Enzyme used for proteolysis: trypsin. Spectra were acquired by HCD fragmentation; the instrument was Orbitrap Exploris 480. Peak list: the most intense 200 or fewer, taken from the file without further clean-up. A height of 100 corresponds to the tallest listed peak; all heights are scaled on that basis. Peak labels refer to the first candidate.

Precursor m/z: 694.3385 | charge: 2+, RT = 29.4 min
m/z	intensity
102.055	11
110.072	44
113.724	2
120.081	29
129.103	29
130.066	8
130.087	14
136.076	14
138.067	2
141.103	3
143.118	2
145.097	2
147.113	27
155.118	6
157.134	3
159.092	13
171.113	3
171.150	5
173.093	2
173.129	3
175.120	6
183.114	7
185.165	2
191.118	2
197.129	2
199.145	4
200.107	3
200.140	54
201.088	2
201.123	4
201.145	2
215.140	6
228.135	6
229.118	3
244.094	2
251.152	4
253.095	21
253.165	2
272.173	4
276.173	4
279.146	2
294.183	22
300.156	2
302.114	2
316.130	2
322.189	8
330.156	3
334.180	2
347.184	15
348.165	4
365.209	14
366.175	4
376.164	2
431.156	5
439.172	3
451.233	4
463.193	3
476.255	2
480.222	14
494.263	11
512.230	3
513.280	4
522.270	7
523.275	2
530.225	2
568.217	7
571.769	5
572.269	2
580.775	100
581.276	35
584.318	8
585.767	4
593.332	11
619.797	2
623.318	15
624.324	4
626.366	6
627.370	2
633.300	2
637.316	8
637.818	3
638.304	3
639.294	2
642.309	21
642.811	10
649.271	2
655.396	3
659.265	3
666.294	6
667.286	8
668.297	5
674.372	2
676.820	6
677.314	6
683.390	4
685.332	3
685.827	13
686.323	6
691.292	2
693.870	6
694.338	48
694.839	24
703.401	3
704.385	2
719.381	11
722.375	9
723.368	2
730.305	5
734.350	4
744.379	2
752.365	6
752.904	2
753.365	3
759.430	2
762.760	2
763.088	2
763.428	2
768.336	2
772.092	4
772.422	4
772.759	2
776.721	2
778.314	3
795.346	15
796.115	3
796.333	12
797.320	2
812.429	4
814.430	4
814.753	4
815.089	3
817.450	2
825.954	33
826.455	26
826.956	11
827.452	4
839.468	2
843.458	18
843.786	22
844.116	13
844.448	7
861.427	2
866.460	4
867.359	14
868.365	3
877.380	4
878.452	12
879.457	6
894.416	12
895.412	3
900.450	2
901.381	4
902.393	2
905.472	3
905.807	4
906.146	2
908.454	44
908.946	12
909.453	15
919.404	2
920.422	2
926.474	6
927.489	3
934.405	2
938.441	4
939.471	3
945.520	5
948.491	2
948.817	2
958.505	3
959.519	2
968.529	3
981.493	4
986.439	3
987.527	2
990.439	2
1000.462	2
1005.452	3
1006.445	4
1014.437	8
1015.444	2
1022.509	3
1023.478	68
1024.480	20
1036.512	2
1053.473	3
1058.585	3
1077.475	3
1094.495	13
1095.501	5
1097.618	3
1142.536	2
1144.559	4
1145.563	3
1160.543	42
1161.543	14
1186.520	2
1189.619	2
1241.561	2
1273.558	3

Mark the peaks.
147.11 = y1, 294.18 = y2, 494.26 = y4, 593.33 = y5, 722.38 = y6, 908.45 = y7, 1023.48 = y8, 1160.54 = y9, 580.78 = y9^2, 637.32 = y10^2, 228.14 = b2, 480.22 = b4, 795.35 = b6, 894.42 = b7, 512.23 = b8^2, 1094.50 = b9, 1241.56 = b10, 129.10 = y1-H2O, 130.09 = y1-NH3, 276.17 = y2-H2O, 476.26 = y4-H2O, 1142.54 = y9-H2O, 571.77 = y9-H2O^2, 347.18 = b3-H2O, 348.17 = b3-NH3, 463.19 = b4-NH3, 649.27 = b5-NH3, 778.31 = b6-NH3, 877.38 = b7-NH3, 1005.45 = b8-H2O, 1077.48 = b9-NH3, 200.14 = a2, 685.33 = precursor-H2O^2, 685.83 = precursor-NH3^2, 694.34 = precursor^2, 173.09 = internal EA-CO, 201.09 = internal EA, 201.12 = internal EV-CO, 229.12 = internal EV, 251.15 = internal IH, 253.10 = internal HD, 300.16 = internal VEA, 302.11 = internal DW, 316.13 = internal WE, 431.16 = internal DWE, 439.17 = internal HDW, 530.23 = internal DWEV, 568.22 = internal HDWE, 102.06 = imm(E), 110.07 = imm(H), 120.08 = imm(F), 159.09 = imm(W), 201.15 = a2 13C, 572.27 = y9-H2O^2 13C, 581.28 = y9^2 13C, 637.82 = y10^2 13C, 686.32 = precursor-NH3^2 13C, 694.84 = precursor^2 13C, 895.41 = b7 13C, 909.45 = y7 13C, 1024.48 = y8 13C, 1095.50 = b9 13C, 1161.54 = y9 13C

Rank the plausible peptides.
NIHDWEVEAFK
Assignment confidence: confident

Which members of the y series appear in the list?
y1, y2, y4, y5, y6, y7, y8, y9 and y10.